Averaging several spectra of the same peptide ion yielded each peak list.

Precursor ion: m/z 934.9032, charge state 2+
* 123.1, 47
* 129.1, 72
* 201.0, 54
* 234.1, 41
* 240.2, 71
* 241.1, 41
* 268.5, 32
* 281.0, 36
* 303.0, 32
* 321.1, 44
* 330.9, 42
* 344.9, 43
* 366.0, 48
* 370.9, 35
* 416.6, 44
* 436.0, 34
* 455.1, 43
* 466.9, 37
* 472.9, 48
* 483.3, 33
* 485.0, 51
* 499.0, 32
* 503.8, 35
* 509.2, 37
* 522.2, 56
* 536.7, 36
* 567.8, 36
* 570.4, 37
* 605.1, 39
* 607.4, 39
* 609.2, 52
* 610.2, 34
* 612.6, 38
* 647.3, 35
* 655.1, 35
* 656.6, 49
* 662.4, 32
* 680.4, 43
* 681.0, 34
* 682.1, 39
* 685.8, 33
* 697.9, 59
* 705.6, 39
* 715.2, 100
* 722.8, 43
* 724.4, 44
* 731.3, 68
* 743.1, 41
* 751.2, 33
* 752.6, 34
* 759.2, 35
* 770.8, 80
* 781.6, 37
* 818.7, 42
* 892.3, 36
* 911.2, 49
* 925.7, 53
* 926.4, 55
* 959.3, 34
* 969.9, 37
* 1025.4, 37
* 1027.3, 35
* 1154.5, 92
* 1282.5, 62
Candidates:
1. EAEEKQEDETASSNSSK: 0.99
Elemental formula: C72H117N21O37; Calculated monoisotopic mass: 1867.7919 Da; Backbone bonds with an ion: 9 of 16
Identified fragments: [(234.1, "y_2"), (321.1, "y_3"), (522.2, "y_5"), (609.2, "y_6"), (1025.4, "y_10"), (1154.5, "y_11"), (1282.5, "y_12"), (201.0, "b_2"), (715.2, "b_6"), (959.3, "b_8"), (925.7, "prec-H2O²⁺")]

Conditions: Organism: Zea mays. The fragments were produced by HCD. MS2 resolution: low (0.5 m/z tolerance).